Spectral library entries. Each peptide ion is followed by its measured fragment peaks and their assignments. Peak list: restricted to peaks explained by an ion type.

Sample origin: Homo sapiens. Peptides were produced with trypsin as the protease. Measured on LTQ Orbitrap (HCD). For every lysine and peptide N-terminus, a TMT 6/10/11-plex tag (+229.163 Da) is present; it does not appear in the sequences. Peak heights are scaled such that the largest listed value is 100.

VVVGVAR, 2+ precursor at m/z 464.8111
112.087 17 Imm-R-17
158.092 32 y1-17
171.149 6 int VV-28
175.119 100 y1
199.144 8 int VV
229.129 28 y2-17
230.170 81 intact tag
246.156 7 y2
256.166 19 int VVG
301.244 28 a1
327.202 5 int VGVA
328.199 7 y3-17
329.238 45 b1
355.234 8 int VVGV
385.219 9 y4-17
400.311 6 a2
402.247 9 y4
428.307 41 b2
484.288 8 y5-17
501.315 16 y5
527.375 20 b3
584.397 99 b4
600.383 32 y6
655.470 12 a5
683.465 27 b5
Confidence: high

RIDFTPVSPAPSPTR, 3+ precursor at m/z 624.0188
120.081 20 Imm-F
169.134 15 int PV-28
175.119 22 y1
185.092 12 int SP
197.129 9 int PV
230.171 100 intact tag
307.695 73 b3^2
356.193 20 y3-17
373.220 10 y3
422.747 20 b5-18^2
431.753 11 b5^2
471.274 12 b6-18^2
529.815 11 b7^2
557.304 44 y5
597.357 16 b3-17
614.381 14 b3
628.344 18 y6
725.395 41 y7
812.428 25 y8
845.480 9 b5-17
911.496 9 y9
1008.553 9 y10
Confidence: high

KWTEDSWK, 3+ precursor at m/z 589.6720
159.092 16 Imm-W
230.170 100 intact tag
294.218 15 b1^2
376.276 38 y1
502.303 8 b4^2
559.816 32 b5^2
562.354 11 y2
587.429 7 b1
649.388 21 y3
764.417 8 y4
1118.629 9 b5
Confidence: high

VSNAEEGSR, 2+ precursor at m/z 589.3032
112.087 21 Imm-R-17
158.092 32 y1-17
175.119 66 y1
230.171 100 intact tag
245.125 8 y2-17
301.244 23 a1
302.146 10 y3-17
319.172 37 y3
329.239 24 b1
416.270 7 b2
448.216 26 y4
530.313 23 b3
702.403 9 a5
730.396 30 b5
849.370 33 y8
859.437 14 b6
916.458 10 b7
Confidence: high

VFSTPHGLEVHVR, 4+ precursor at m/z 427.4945
110.071 100 Imm-H
120.081 29 Imm-F
143.118 15 int GL-28
171.113 7 int GL
175.119 29 y1
195.088 11 int HG
206.127 24 y3^2
207.124 7 int PH-28
209.141 8 int VH-28
230.170 20 intact tag
235.119 15 int PH
237.135 11 int VH
274.188 27 y2
301.244 14 a1
329.239 36 b1
394.221 7 y3-17
411.247 20 y3
449.752 5 b6^2
473.765 11 y8^2
476.308 29 b2
478.265 12 b7^2
510.315 11 y4
535.346 8 a3
545.330 15 b3-18
563.339 22 b3
636.392 6 a4
639.359 13 y5
646.377 8 b4-18
664.388 17 b4
752.443 5 y6
809.463 30 y7
Confidence: high